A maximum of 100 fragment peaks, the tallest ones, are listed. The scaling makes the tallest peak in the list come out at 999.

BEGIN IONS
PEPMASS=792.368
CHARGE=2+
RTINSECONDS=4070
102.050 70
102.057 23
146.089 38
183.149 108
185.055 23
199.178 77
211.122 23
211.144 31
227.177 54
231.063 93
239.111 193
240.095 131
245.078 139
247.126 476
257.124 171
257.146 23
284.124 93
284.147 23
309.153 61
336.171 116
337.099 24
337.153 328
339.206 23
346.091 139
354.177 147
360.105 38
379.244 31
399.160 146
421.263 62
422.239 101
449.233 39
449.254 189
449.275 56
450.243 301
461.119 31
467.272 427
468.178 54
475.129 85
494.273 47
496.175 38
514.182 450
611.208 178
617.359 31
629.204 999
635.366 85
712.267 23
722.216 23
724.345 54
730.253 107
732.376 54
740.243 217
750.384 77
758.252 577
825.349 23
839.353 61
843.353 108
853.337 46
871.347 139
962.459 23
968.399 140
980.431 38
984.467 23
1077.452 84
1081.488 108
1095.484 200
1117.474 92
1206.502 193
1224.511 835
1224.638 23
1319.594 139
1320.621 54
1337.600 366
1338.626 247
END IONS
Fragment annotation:
ion	m/z
imm. E	102.06
b2-H2O	239.11
b2-NH3	240.10
y2	247.13
b2	257.12
int PAD	284.12
b3-H2O	336.17
b3-NH3	337.15
int QPL	339.21
int DDD	346.09
b3	354.18
int DDE	360.11
b4-H2O	449.25
b4-NH3	450.24
int DDDD	461.12
int DDDE	475.13
int PADDD	514.18
int PADDDD	629.20
b7-H2O	732.38
b7	750.38
b9	980.43
b10-H2O	1077.45
y10	1117.47
b11-H2O	1206.50
b11	1224.51
b12-H2O	1319.59
b12	1337.60
Top hit: QQPLPADDDDELLD, 0.99
Mods: none
Molecular formula: C66H102N16O29
Monoisotopic mass: 1582.6999 Da
Share of listed intensity explained: 58%
Bonds covered: 7 of 13
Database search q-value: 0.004
Organism: Chlamydomonas reinhardtii

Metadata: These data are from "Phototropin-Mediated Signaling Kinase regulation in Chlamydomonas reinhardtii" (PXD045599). The origin of the sample is Chlamydomonas reinhardtii. Digestion: trypsin. The peptides were measured on TripleTOF 5600.